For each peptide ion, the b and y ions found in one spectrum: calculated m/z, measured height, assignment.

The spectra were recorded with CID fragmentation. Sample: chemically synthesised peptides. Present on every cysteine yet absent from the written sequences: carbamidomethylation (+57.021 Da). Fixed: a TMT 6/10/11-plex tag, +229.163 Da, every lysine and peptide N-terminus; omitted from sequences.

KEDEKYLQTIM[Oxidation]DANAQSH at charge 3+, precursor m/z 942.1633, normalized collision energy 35
[416.252, 105] <b3^2+>, [627.284, 315] <y6>, [659.403, 105] <b5^2+>, [716.471, 53] <b2>, [740.934, 210] <b6^2+>, [742.311, 105] <y7>, [797.476, 473] <b7^2+>, [831.498, 473] <b3>, [861.506, 841] <b8^2+>, [889.347, 105] <y8>
[912.030, 315] <b9^2+>, [960.540, 53] <b4>, [968.572, 368] <b10^2+>, [997.496, 210] <y15^2+>, [1042.089, 105] <b11^2+>, [1099.603, 999] <b12^2+>, [1103.479, 210] <y10>, [1135.121, 210] <b13^2+>, [1192.143, 368] <b14^2+>, [1227.661, 421] <b15^2+>
[1291.691, 736] <b16^2+>, [1317.798, 53] <b5>, [1335.207, 368] <b17^2+>

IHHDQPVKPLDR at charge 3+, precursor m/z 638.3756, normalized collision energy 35
[309.190, 11] <b3^2+>, [343.254, 118] <b1>, [366.703, 107] <b4^2+>, [429.274, 21] <y5^2+>, [430.732, 118] <b5^2+>, [478.808, 86] <y6^2+>, [480.313, 172] <b2>, [500.283, 140] <y4>, [527.335, 183] <y7^2+>, [528.793, 43] <b7^2+>
[591.364, 763] <y8^2+>, [617.372, 107] <b3>, [648.877, 64] <y9^2+>, [707.422, 236] <b8^2+>, [717.407, 193] <y10^2+>, [732.399, 999] <b4>, [755.948, 21] <b9^2+>, [785.936, 247] <y11^2+>, [812.490, 21] <b10^2+>, [857.541, 32] <y5>
[860.458, 129] <b5>, [870.004, 956] <b11^2+>, [956.609, 21] <y6>, [1053.662, 107] <y7>, [1056.579, 11] <b7>, [1181.720, 32] <y8>, [1296.747, 11] <y9>

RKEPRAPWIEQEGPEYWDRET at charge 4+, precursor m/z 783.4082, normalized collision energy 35
[248.515, 20] <b2^3+>, [372.268, 70] <b2^2+>, [386.271, 30] <b1>, [405.209, 120] <y3>, [431.943, 10] <b7^3+>, [435.193, 20] <y6^2+>, [436.790, 300] <b3^2+>, [485.316, 10] <b4^2+>, [493.970, 50] <b8^3+>, [499.714, 20] <y7^2+>
[520.236, 110] <y4>, [531.664, 110] <b9^3+>, [548.241, 150] <y8^2+>, [563.366, 30] <b5^2+>, [574.679, 220] <b10^3+>, [576.751, 50] <y9^2+>, [598.885, 30] <b6^2+>, [617.365, 539] <b11^3+>, [641.273, 40] <y10^2+>, [647.411, 40] <b7^2+>
[660.379, 999] <b12^3+>, [679.386, 929] <b13^3+>, [705.302, 60] <y11^2+>, [706.315, 430] <y5>, [711.737, 350] <b14^3+>, [721.336, 160] <y17^3+>, [740.451, 150] <b8^2+>, [743.529, 220] <b2>, [753.687, 320] <y18^3+>, [754.751, 559] <b15^3+>
[769.823, 40] <y12^2+>, [796.993, 80] <b9^2+>, [809.106, 250] <b16^3+>, [826.365, 20] <y13^2+>, [861.514, 230] <b10^2+>, [869.379, 340] <y6>, [871.132, 110] <b17^3+>, [872.572, 90] <b3>, [909.475, 340] <b18^3+>, [915.787, 30] <y20^3+>
[919.405, 20] <y14^2+>, [925.544, 270] <b11^2+>, [961.508, 60] <b19^3+>, [967.931, 50] <y15^2+>, [969.625, 20] <b4>, [990.065, 460] <b12^2+>, [998.421, 130] <y7>, [1003.450, 30] <y16^2+>, [1004.522, 60] <b20^3+>, [1018.576, 579] <b13^2+>
[1067.102, 70] <b14^2+>, [1095.474, 310] <y8>, [1130.027, 210] <y18^2+>, [1131.623, 170] <b15^2+>, [1152.496, 270] <y9>, [1213.155, 40] <b16^2+>, [1281.538, 70] <y10>, [1409.597, 60] <y11>

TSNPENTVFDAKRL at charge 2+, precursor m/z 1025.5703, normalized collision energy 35
[331.218, 20] <b1>, [418.250, 60] <b2>, [532.293, 250] <b3>, [539.335, 10] <y7^2+>, [629.346, 30] <b4>, [645.461, 40] <y3>, [646.880, 30] <y9^2+>, [716.498, 999] <y4>, [758.388, 160] <b5>, [759.927, 120] <y11^2+>
[816.949, 30] <y12^2+>, [831.525, 90] <y5>, [860.465, 90] <y13^2+>, [872.431, 90] <b6>, [881.972, 60] <b12^2+>, [960.023, 350] <b13^2+>, [973.479, 140] <b7>, [978.593, 160] <y6>, [1072.547, 110] <b8>, [1077.662, 70] <y7>
[1178.709, 70] <y8>, [1219.616, 80] <b9>, [1292.752, 180] <y9>, [1334.643, 819] <b10>, [1405.680, 40] <b11>, [1421.795, 20] <y10>, [1518.848, 250] <y11>, [1632.891, 40] <y12>, [1719.923, 70] <y13>, [1762.938, 10] <b12>

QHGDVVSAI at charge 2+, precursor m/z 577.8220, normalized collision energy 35
[290.171, 50] <y3>, [334.172, 225] <b4^2+>, [358.229, 25] <b1>, [383.706, 774] <b5^2+>, [389.239, 25] <y4>, [433.240, 999] <b6^2+>, [476.756, 799] <b7^2+>, [488.308, 25] <y5>, [495.288, 125] <b2>, [512.275, 649] <b8^2+>
[552.309, 25] <b3>, [667.336, 75] <b4>, [766.405, 200] <b5>, [865.473, 400] <b6>

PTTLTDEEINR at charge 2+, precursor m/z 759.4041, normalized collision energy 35
[289.162, 25] <y2>, [330.669, 13] <y5^2+>, [402.246, 215] <y3>, [428.271, 89] <b2>, [529.318, 215] <b3>, [531.289, 316] <y4>, [545.772, 25] <y9^2+>, [596.296, 13] <y10^2+>, [642.402, 228] <b4>, [660.331, 999] <y5>
[743.450, 379] <b5>, [775.358, 89] <y6>, [858.477, 898] <b6>, [876.406, 101] <y7>, [987.520, 202] <b7>, [989.490, 228] <y8>, [1090.537, 63] <y9>, [1116.562, 190] <b8>, [1191.585, 38] <y10>, [1229.646, 25] <b9>
[1343.689, 76] <b10>

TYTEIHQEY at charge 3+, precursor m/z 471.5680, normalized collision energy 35
[182.081, 190] <y1>, [331.218, 10] <b1>, [409.688, 30] <y6^2+>, [439.182, 90] <y3>, [460.211, 120] <y7^2+>, [487.761, 90] <b6^2+>, [494.281, 20] <b2>, [551.790, 100] <b7^2+>, [576.241, 100] <y4>, [595.329, 20] <b3>
[616.311, 999] <b8^2+>, [689.325, 20] <y5>, [724.371, 20] <b4>, [818.368, 30] <y6>